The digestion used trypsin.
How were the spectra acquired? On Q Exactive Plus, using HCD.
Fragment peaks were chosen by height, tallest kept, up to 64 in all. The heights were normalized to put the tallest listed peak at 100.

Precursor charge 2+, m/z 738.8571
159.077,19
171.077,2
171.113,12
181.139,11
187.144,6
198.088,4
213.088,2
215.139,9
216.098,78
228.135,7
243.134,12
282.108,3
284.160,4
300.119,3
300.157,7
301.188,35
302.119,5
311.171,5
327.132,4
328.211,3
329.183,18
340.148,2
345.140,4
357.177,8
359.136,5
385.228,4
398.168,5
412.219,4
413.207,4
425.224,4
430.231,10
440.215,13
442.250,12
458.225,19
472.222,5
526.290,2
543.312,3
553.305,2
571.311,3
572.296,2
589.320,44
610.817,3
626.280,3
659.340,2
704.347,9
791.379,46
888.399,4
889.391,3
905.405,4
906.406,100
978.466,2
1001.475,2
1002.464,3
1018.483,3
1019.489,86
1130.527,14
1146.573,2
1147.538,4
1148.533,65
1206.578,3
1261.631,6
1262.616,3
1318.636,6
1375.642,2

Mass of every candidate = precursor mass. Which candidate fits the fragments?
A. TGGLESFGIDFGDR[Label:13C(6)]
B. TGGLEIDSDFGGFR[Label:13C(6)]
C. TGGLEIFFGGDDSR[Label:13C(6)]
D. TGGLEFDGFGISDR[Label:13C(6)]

Option: B; peptide: TGGLEIDSDFGGFR[Label:13C(6)].

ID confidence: confident
Fragment annotation: 159.077 is b2 | 171.113 is GL internal | 181.139 is y1 | 198.088 is b3-H2O | 215.139 is LE-CO internal | 216.098 is b3 | 228.135 is GGL internal | 243.134 is LE internal | 300.157 is GLE internal | 301.188 is a4 | 311.171 is b4-H2O | 328.211 is y2 | 329.183 is b4 | 357.177 is GGLE internal | 385.228 is y3 | 425.224 is y4-NH3 | 430.231 is a5 | 440.215 is b5-H2O | 442.250 is y4 | 458.225 is b5 | 543.312 is a6 | 553.305 is b6-H2O | 571.311 is b6 | 572.296 is y5-NH3 | 589.320 is y5 | 704.347 is y6 | 791.379 is y7 | 888.399 is b9 | 906.406 is y8 | 1001.475 is y9-H2O | 1002.464 is y9-NH3 | 1019.489 is y9 | 1130.527 is y10-H2O | 1148.533 is y10 | 1318.636 is y12